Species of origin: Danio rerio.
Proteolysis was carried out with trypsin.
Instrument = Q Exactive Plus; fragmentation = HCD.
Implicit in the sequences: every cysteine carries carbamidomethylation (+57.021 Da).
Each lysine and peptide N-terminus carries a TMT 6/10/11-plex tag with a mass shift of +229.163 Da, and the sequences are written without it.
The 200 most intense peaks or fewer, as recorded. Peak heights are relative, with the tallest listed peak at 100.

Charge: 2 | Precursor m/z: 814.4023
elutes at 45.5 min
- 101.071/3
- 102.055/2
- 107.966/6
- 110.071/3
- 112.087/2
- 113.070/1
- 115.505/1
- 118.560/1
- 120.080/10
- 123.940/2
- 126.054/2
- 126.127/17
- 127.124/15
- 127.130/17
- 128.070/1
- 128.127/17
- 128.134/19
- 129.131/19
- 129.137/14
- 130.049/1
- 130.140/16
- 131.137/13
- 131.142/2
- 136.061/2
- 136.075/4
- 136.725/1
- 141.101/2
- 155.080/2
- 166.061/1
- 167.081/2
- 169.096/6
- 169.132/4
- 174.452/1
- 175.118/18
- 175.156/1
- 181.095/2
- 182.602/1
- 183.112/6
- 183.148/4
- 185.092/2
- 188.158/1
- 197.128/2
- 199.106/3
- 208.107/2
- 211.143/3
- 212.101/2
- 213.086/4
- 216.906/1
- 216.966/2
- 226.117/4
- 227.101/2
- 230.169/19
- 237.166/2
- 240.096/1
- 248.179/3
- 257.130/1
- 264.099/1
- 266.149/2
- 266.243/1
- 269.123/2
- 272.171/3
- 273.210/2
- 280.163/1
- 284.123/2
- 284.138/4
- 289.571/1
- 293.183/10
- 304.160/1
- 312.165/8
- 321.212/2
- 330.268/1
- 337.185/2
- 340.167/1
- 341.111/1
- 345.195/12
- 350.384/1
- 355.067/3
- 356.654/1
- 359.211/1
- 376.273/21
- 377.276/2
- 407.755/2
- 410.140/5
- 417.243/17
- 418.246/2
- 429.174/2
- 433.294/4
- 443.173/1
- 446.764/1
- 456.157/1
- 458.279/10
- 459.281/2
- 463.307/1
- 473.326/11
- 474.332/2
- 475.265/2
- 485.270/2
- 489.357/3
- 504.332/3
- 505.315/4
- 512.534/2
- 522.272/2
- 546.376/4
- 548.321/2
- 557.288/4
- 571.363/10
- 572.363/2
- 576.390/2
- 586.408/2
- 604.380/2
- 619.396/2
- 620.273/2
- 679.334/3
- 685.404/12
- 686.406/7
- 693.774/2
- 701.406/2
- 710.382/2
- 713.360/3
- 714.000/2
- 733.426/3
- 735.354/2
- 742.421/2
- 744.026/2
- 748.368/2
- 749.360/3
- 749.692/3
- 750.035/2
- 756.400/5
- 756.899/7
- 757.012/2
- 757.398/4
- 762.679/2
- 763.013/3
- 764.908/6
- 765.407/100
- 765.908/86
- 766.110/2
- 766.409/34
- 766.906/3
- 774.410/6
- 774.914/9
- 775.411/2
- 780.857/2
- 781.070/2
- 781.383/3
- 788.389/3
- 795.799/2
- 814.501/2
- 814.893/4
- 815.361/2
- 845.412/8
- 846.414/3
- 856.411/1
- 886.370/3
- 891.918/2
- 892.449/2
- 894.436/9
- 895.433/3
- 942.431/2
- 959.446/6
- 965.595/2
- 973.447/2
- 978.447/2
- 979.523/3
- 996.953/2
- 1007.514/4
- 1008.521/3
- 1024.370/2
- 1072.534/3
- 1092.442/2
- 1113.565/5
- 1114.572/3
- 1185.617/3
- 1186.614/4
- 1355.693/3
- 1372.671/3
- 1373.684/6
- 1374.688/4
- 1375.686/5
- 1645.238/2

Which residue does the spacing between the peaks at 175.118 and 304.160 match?
The residue mass of glutamate (E) is 129.043, which matches the gap of 129.042.

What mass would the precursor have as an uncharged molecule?
1626.790 Da [(m/z − 1.00728) × 2].

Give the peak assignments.
* 102.055 = imm. E
* 112.087 = imm. R-NH3
* 120.080 = imm. F
* 126.127 = reporter
* 127.124 = reporter
* 127.130 = reporter
* 128.127 = reporter
* 128.134 = reporter
* 129.131 = reporter
* 129.137 = reporter
* 130.140 = reporter
* 131.137 = reporter
* 131.142 = reporter
* 175.118 = y1
* 212.101 = internal-NP
* 230.169 = tag ion
* 304.160 = y2
* 345.195 = b1
* 417.243 = y3
* 418.246 = y3 isotope
* 458.279 = b2
* 459.281 = b2 isotope
* 571.363 = b3
* 572.363 = b3 isotope
* 679.334 = y5
* 685.404 = b4
* 686.406 = b4 isotope
* 765.407 = p-H3PO4++
* 765.908 = p-H3PO4++ isotope
* 766.409 = p-H3PO4++ 2nd isotope
* 766.906 = p-H3PO4++ 3rd isotope
* 845.412 = y7-H3PO4
* 846.414 = y7-H3PO4 isotope
* 959.446 = y8-H3PO4
* 1072.534 = y9-H3PO4
* 1113.565 = b8-H3PO4
* 1114.572 = b8-H3PO4 isotope
* 1185.617 = y10-H3PO4
* 1186.614 = y10-H3PO4 isotope
* 1355.693 = b10-H3PO4

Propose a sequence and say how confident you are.
DLINPS[Phospho]FDLER [99%]

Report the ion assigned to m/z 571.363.
The peak at m/z 571.363 is assigned to b3, which represents the first 3 residues (DLI), charge 1+.

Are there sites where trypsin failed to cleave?
No.

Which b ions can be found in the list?
b1, b2, b3 and b4.